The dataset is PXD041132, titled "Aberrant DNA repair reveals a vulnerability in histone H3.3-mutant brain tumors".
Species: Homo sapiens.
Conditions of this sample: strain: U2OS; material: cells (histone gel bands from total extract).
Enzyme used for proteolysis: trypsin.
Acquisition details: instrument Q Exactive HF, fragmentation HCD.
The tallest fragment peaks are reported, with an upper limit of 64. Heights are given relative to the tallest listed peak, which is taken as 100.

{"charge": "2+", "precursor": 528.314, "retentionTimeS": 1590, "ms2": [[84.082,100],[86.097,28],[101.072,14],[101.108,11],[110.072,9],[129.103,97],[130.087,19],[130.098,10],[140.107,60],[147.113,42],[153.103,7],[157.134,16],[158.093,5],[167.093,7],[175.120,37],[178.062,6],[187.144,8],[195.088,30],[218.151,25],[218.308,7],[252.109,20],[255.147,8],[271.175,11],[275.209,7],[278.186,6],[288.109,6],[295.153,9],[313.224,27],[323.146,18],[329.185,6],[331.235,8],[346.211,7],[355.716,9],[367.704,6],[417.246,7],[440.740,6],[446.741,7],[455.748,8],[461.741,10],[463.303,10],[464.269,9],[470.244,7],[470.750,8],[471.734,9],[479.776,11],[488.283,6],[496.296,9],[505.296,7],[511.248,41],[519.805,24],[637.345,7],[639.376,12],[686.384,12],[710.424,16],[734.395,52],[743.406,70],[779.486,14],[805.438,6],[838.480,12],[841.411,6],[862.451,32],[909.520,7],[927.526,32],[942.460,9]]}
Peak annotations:
* 147.113 = y1 +K
* 218.151 = y2 +A
* 346.211 = y3 +Q
* 417.246 = y4 +A
* 488.283 = y5 +A
* 686.384 = y7 +PT
* 743.406 = y8 +G
* 927.526 = y9 +K(prop)
* 464.269 = y9(2+)
* 313.224 = b2 +KK(prop)
* 639.376 = b6
* 710.424 = b7 +A
* 355.716 = b7(2+)
* 838.480 = b8 +Q
* 909.520 = b9 +A
* 129.103 = y1-H2O
* 130.087 = y1-NH3
* 329.185 = y3-NH3
* 455.748 = y9-NH3(2+)
* 101.108 = a1
* 519.805 = precursor-NH3(2+)
* 84.082 = imm(K-NH3)
* 101.072 = imm(Q)
Candidate: KK(prop)GPTAAQAK, probability 0.90
Modifications: propionylation on K2 | Calculated monoisotopic mass: 1054.6135 Da | Share of listed intensity explained: 50% | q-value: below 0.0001 | From protein: Endothelial differentiation-related factor 1 (EDF1, O60869) | Residues: 14-23 | Taxon: Homo sapiens | Neutral mass: 1054.613 Da | Residues the ladder does not order: P4-T5